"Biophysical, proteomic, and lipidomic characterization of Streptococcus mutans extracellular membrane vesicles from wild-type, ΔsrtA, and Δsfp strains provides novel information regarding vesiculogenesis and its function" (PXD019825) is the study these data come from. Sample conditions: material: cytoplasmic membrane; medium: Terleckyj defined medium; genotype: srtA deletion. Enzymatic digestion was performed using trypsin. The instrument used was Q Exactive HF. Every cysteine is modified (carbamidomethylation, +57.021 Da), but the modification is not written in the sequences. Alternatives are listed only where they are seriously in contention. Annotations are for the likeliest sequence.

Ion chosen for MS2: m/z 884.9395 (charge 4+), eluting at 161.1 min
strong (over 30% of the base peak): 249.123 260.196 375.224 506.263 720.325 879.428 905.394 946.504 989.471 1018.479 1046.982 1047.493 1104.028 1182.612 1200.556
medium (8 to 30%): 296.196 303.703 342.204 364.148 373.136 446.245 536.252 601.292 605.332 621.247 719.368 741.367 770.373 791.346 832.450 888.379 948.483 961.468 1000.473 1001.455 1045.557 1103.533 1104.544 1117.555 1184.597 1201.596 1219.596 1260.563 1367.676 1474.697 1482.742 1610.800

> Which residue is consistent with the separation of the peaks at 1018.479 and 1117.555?
The residue matching the gap of 99.076 is valine (V), residue mass 99.068.

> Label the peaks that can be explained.
y2 = 260.196, y3 = 375.224, y4 = 506.263, y5 = 605.332, y6 = 719.368, y7 = 832.450, y8 = 946.504, y9 = 1045.557, y10 = 1182.612, y12 = 1367.676, y14²⁺ = 741.367, y15 = 1610.800, y16²⁺ = 879.428, y18²⁺ = 989.471, y19²⁺ = 1046.982, y20²⁺ = 1103.533, b2 = 249.123, b3 = 364.148, b5 = 621.247, b6 = 720.325, b7 = 791.346, b8 = 905.394, b9 = 1018.479, b10 = 1117.555, b8-NH3 = 888.379, b9-H2O = 1000.473, b9-NH3 = 1001.455, b11-NH3 = 1201.596, int. ILD = 342.204, int. DEQ = 373.136

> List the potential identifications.
1) TFDEQVANLVTILDGYFEGGGQHVNLNVMDLK (99%)